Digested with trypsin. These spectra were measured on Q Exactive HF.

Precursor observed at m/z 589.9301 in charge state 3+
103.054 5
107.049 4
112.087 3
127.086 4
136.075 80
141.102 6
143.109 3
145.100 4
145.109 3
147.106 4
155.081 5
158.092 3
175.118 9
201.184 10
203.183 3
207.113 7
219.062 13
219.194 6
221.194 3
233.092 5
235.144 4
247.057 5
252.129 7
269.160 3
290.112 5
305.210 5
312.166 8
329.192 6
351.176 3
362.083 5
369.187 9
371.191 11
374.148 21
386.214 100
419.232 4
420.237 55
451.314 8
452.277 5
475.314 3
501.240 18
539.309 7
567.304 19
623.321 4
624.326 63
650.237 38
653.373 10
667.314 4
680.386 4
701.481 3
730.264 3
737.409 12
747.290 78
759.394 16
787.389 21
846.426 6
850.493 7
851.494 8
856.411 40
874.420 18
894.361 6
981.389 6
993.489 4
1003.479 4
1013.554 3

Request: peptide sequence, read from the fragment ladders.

The precursor appears at m/z 589.9301 with charge 3+; its neutral mass is 1766.768 Da.

y ladder, read from the C-terminal end, beginning with water plus a proton (19.018):
y1 175.118: +156.100 = R
y3 329.192: +154.074 = possibly G + P
y4 386.214: +57.022 = G
y5 501.240: +115.026 = D
y6 650.237: +148.997 = C(+45.99)
y7 747.290: +97.053 = P
y8 894.361: +147.071 = F
y9 981.389: +87.028 = S
The gap from the last y ion to the whole peptide (MH+) is 786.39, which corresponds to an unassigned stretch

b ions, from the N-terminus, starting at a proton (1.007):
b1 420.237: +419.230 = D with the terminal +304.21
b2 567.304: +147.067 = F
b3 624.326: +57.022 = G
b4 787.389: +163.063 = Y
b5 874.420: +87.031 = S

So far the sequence reads [iTRAQ8plex]-DFGYSFPC[Methylthio]DG[gap 154.074]R, with masses in place of the unread parts.

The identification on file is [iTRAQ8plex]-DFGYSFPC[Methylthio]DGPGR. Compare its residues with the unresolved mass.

Gap 154.074 -> PG (154.074)
Total: 1766.770 Da calculated, 1766.768 Da from the precursor.

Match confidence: 99%
Peak identities:
imm R-NH3: 112.087
internal-GP-CO: 127.086
imm Y: 136.075
internal-GP: 155.081
y1-NH3: 158.092
y1: 175.118
internal-PC[Methylthio]-CO: 219.062
internal-PC[Methylthio]: 247.057
tag ion: 305.210
y3-NH3: 312.166
y3: 329.192
internal-PC[Methylthio]D: 362.083
y4-NH3: 369.187
y7(2+): 374.148
y4: 386.214
b1: 420.237
y5: 501.240
a2: 539.309
b2: 567.304
b3: 624.326
y6: 650.237
y7-NH3: 730.264
y7: 747.290
a4: 759.394
b4: 787.389
a5: 846.426
b5-H2O: 856.411
b5: 874.420
y8: 894.361
y9: 981.389
b6-H2O: 1003.479